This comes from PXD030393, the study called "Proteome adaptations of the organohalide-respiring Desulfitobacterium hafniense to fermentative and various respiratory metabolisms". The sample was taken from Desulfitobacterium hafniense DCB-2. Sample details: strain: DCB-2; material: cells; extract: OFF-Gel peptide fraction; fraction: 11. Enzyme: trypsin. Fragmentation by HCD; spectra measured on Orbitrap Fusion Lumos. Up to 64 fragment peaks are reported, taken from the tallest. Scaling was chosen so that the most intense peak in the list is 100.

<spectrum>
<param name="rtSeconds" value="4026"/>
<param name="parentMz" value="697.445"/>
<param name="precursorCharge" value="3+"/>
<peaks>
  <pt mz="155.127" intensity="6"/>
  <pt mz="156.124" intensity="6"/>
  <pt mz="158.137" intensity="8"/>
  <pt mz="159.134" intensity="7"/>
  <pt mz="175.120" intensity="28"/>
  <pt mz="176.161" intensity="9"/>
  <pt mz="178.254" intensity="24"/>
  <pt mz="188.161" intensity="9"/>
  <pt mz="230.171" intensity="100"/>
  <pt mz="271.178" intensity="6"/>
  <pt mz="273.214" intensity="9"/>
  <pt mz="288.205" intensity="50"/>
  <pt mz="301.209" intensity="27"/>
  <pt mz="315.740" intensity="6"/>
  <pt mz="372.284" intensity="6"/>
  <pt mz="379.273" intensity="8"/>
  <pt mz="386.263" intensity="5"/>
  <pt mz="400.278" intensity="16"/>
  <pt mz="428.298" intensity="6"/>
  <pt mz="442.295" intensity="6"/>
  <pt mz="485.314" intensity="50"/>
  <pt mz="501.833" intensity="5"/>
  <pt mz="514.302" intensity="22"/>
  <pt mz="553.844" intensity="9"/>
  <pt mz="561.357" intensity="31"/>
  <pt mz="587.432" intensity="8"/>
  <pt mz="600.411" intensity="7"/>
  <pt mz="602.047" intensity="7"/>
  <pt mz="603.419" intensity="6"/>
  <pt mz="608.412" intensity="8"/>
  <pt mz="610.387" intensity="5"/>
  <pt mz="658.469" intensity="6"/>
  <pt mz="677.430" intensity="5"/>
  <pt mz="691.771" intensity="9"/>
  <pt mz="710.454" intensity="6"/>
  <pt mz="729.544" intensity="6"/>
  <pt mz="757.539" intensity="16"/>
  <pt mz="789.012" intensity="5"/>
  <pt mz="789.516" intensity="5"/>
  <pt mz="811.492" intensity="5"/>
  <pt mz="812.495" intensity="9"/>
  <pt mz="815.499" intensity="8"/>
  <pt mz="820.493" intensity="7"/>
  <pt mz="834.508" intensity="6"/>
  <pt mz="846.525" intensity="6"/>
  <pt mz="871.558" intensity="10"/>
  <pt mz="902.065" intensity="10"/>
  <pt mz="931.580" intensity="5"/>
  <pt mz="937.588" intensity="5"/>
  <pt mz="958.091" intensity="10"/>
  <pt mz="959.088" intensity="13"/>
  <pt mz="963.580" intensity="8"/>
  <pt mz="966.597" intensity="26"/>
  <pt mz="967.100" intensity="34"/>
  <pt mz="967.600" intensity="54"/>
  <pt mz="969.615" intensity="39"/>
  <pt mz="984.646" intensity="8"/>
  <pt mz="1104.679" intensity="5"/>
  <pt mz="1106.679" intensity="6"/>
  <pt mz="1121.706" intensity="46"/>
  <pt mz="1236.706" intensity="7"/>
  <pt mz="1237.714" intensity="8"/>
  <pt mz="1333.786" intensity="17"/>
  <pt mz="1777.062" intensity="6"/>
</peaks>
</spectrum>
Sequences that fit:
  [TMT6plex]-AVK[TMT6plex]PDHLK[TMT6plex]PELR 99%
Explained intensity: 62%; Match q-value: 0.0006; Protein's organism: Desulfitobacterium hafniense
Fragment ions:
175.120,y1
230.171,whole tag
271.178,y2-NH3
273.214,a1
288.205,y2
301.209,b1
372.284,a2
379.273,b3++
400.278,b2
485.314,b5++
514.302,y4
553.844,b6++
561.357,y7++
608.412,internal HLK[TMT6plex]
610.387,b7++
691.771,precursor-NH3+++
729.544,a3
757.539,b3
789.012,b8++
789.516,b8++ iso1
820.493,internal PDHLK[TMT6plex]
871.558,y5
902.065,b10++
969.615,b5
984.646,y6
1104.679,y7-NH3
1106.679,b6
1121.706,y7
1333.786,y9